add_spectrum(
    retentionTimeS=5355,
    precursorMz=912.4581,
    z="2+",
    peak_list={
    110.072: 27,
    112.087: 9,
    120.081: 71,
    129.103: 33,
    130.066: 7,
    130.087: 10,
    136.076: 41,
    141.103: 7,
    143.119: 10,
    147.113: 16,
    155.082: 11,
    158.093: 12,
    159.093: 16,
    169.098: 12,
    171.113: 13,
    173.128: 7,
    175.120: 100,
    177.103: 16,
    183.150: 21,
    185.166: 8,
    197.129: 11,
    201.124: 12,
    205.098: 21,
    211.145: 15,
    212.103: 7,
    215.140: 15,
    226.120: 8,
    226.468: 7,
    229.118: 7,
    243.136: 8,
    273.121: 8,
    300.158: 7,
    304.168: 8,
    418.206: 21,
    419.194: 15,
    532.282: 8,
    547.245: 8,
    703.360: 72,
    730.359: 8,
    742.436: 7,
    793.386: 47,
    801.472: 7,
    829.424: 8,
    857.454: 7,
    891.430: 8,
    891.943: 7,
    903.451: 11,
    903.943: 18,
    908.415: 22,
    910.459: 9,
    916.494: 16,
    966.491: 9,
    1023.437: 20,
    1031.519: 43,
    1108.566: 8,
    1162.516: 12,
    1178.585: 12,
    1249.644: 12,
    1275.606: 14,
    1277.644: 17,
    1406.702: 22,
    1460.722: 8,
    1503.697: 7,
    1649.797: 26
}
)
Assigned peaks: {"175.12": "y1 +R", "418.21": "y3 +QD", "547.25": "y4 +E", "793.39": "y6 +FV", "908.42": "y7 +D", "1023.44": "y8 +D", "703.36": "y11++ +LLR", "205.10": "b2 +GF", "304.17": "b3 +V", "419.19": "b4 +D", "532.28": "b5 +L", "801.47": "b7 +LR", "916.49": "b8 +D", "1031.52": "b9 +D", "1178.59": "b10 +F", "1406.70": "b12 +VE", "1649.80": "b14 +QD", "158.09": "y1-NH3", "273.12": "y2-NH3", "1162.52": "y9-NH3", "1275.61": "y10-NH3", "177.10": "a2", "903.45": "precursor-H2O++", "903.94": "precursor-NH3++", "201.12": "int DL-CO", "229.12": "int DL", "112.09": "Imm-R-NH3", "120.08": "Imm-F"}
Proposed sequence: GFVDLLRDDFVEQDR (90%)
Modified residues: none; Explained intensity: 60%; Bond coverage: 11 of 14; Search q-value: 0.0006; Measured neutral mass: 1822.902 Da; Residues whose order the peaks leave open: G1-F2, L6-R7, Q13-D14

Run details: Proteolytic enzyme: trypsin. Fragmentation was done with HCD.